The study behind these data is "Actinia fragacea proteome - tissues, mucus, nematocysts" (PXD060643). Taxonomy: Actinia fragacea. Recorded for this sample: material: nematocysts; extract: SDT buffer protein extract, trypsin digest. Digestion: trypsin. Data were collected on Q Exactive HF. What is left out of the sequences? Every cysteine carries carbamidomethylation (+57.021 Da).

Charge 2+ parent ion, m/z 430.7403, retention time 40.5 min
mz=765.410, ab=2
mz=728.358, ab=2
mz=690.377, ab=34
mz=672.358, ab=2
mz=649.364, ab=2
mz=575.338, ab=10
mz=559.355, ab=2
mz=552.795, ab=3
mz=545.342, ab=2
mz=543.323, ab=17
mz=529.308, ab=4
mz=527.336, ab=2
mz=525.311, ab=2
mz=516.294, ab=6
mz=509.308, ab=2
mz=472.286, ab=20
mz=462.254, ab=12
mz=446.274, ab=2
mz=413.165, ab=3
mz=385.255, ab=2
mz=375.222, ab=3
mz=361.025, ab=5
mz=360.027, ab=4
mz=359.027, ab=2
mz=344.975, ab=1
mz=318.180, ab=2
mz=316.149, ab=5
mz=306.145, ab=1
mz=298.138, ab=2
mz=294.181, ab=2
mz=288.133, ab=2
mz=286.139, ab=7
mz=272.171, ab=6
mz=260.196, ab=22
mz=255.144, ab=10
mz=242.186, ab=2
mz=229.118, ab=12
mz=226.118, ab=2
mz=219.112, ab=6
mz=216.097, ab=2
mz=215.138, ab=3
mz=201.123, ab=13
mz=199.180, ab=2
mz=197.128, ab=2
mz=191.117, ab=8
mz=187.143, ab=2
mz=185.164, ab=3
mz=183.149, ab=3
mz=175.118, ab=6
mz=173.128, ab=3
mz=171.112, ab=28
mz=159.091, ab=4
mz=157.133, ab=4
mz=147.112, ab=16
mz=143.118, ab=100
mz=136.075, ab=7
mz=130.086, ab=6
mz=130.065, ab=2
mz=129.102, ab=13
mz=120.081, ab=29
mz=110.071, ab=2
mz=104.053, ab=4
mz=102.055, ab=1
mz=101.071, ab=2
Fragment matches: 147.112 (y1); 260.196 (y2); 375.222 (y3); 462.254 (y4); 575.338 (y5); 171.112 (b2); 286.139 (b3); 129.102 (y1-H2O); 130.086 (y1-NH3); 242.186 (y2-H2O); 672.358 (y6-H2O); 143.118 (a2); 173.128 (internal IS-CO); 201.123 (internal IS); 229.118 (internal LD); 298.138 (internal DIS-H2O); 316.149 (internal DIS)
Sequence: GLDISDIK
Estimated confidence: near certain
Other possibilities: n/a
PTMs: none | Chemical formula: C37H65N9O14 | Theoretical neutral mass: 859.4651 Da | Cleavages seen: 6 of 7 | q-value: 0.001 | Protein match: RNA helicase (LOC116288721, A0A6P8H4Y0) | Observed mass: 859.466 Da
Probably mixed in: AVFASLPR, 2+, precursor 430.75. Ions: 175.118 (y1); 272.171 (y2); 318.180 (b3); 385.255 (y3); 472.286 (y4); 543.323 (y5)